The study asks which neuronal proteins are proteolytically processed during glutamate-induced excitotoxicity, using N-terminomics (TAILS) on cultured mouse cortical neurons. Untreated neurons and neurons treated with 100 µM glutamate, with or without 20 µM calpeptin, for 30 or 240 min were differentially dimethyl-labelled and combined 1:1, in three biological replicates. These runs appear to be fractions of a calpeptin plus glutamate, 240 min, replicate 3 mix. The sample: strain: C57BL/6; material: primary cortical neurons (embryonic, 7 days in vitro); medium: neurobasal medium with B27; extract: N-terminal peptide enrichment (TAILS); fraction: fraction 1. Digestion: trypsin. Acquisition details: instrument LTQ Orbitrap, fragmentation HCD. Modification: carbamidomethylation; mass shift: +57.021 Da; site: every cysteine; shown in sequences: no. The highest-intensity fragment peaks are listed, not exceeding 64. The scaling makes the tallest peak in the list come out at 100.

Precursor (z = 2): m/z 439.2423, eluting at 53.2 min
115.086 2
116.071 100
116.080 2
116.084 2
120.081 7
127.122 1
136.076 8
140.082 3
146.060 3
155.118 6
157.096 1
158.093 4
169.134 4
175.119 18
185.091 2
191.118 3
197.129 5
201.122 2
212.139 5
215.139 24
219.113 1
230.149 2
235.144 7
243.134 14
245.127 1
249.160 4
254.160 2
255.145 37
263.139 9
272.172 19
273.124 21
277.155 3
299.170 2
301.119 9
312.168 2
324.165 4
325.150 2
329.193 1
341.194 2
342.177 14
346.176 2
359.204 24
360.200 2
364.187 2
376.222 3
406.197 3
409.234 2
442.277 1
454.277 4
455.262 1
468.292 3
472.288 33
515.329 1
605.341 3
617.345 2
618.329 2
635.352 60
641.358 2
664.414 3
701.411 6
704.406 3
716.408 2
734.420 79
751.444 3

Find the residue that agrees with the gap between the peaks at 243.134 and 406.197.
The difference is 163.063, which corresponds to tyrosine (Y), residue mass 163.063.

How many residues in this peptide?
It has 7 residues.

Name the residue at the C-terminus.
Arginine, written R.

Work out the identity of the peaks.
y1 at 175.119, y2 at 272.172, y3 at 359.204, y4 at 472.288, y5 at 635.352, y6 at 734.420, b2 at 243.134, b3 at 406.197, y1-NH3 at 158.093, y2-H2O at 254.160, y2-NH3 at 255.145, y3-H2O at 341.194, y3-NH3 at 342.177, y4-H2O at 454.277, y4-NH3 at 455.262, y5-H2O at 617.345, y5-NH3 at 618.329, y6-H2O at 716.408, a1 at 116.071, a2 at 215.139, internal SP-CO at 157.096, internal SP at 185.091, internal LS at 201.122, internal VY-CO at 235.144, internal YL-CO at 249.160, internal VY at 263.139, internal YL at 277.155, internal YLS-H2O at 346.176, internal YLS at 364.187, internal VYL at 376.222, immonium Y at 136.076

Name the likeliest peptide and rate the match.
* [+28.0313]-DVYLSPR - 0.90

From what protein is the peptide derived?
RNA-binding motif protein, X chromosome (Rbmx, Q9WV02), residues 204 to 210 (other genes whose proteins hold it: 2).